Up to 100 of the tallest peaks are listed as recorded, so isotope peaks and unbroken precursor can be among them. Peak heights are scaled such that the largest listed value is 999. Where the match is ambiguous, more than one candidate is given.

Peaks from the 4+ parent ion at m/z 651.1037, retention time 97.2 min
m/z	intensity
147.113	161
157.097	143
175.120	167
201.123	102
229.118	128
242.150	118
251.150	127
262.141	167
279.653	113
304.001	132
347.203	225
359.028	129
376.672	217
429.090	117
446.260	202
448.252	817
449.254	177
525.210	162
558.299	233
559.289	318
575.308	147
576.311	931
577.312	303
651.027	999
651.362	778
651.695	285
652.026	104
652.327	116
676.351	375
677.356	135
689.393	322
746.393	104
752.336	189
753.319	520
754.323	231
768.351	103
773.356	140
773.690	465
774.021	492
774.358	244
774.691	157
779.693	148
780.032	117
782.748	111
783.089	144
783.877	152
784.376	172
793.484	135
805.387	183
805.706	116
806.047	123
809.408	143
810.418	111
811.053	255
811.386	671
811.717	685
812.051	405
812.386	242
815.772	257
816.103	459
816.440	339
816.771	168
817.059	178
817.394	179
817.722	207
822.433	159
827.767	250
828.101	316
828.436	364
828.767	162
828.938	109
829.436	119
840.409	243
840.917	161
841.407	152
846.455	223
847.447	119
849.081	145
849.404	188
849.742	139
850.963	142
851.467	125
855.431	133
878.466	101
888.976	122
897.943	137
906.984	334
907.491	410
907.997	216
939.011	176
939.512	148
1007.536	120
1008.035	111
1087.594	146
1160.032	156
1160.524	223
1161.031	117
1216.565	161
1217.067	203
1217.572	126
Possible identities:
1. GVVEVTHDLQK(cm)HLAGLGLTEAIDK: 60%
2. none of these: 40%
Measured neutral mass: 2600.386 Da
Peak annotations:
- 147.113: y1
- 262.141: y2
- 446.260: y4
- 575.308: y5
- 676.351: y6
- 846.455: y8
- 1087.594: y11
- 782.748: y21+++
- 815.772: y22+++
- 157.097: b2
- 878.466: b16++
- 906.984: b17++
- 677.356: y6 13C
- 783.089: y21+++ 13C
- 816.103: y22+++ 13C
- 816.440: y22+++ 13C2
- 816.771: y22+++ 13C3
- 907.491: b17++ 13C
- 907.997: b17++ 13C2

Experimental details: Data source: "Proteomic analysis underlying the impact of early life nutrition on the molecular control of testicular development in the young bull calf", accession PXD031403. The biological source of the sample is Bos taurus. Experimental condition: material: testes parenchyma. Protein cleavage by trypsin. How were the spectra acquired? On Q Exactive, using HCD.